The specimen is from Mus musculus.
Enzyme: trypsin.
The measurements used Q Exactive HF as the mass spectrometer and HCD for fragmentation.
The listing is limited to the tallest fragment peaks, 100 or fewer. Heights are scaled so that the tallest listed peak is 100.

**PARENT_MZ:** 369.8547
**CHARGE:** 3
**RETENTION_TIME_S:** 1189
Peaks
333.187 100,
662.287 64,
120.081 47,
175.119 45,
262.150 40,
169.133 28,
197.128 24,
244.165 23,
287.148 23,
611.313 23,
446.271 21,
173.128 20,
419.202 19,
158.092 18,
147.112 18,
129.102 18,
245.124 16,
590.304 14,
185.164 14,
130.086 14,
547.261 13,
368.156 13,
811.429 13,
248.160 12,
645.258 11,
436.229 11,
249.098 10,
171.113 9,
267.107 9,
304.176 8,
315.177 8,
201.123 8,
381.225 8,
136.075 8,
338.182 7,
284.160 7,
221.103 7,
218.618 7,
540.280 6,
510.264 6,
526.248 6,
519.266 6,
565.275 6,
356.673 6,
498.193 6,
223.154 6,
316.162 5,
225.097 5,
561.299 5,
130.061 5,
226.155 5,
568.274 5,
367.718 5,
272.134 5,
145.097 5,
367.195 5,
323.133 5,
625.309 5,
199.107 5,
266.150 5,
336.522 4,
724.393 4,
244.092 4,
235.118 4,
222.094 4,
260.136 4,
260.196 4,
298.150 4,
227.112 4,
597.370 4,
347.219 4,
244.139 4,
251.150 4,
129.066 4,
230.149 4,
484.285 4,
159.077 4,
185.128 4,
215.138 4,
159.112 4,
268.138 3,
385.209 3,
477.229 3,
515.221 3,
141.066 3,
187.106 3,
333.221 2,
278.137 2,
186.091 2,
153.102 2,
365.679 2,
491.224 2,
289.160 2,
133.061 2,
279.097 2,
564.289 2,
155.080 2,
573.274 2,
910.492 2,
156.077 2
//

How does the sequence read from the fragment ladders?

Converting the precursor at m/z 369.8547 (3+) to neutral mass gives 1106.542 Da.

y series read C-terminus first; origin at water plus a proton (19.018):
y1 175.119: +156.101 = R
y2 262.150: +87.031 = S
y3 333.187: +71.037 = A
y4 446.271: +113.084 = L/I
y5 561.299: +115.028 = D
Delta mass, final y ion to intact peptide (MH+): 546.25 = an unassigned stretch

b series from the N-terminal end, starting value H+ (1.007):
b2 304.176: +303.169 = possibly F + R
b3 419.202: +115.026 = D
b4 547.261: +128.059 = Q
b5 662.287: +115.026 = D

Putting the steps together: [gap 303.169]DQDLASR. This is not a full sequence. Any L could be I.

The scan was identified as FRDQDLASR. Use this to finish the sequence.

FR weighs 303.170, for the gap of 303.169.
Calculated mass 1106.547 Da; observed 1106.542 Da.

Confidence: 0.99
Ion assignments:
  175.12 y1
  262.15 y2
  333.19 y3
  446.27 y4
  561.30 y5
  304.18 b2
  419.20 b3
  547.26 b4
  662.29 b5
  158.09 y1-NH3
  244.14 y2-H2O
  245.12 y2-NH3
  315.18 y3-H2O
  316.16 y3-NH3
  287.15 b2-NH3
  645.26 b5-NH3
  323.13 b5-NH3^2
  519.27 a4
  141.07 int AS-H2O
  159.08 int AS
  185.13 int LA
  244.09 int DQ
  272.13 int RD
  515.22 int RDQD
  120.08 F immonium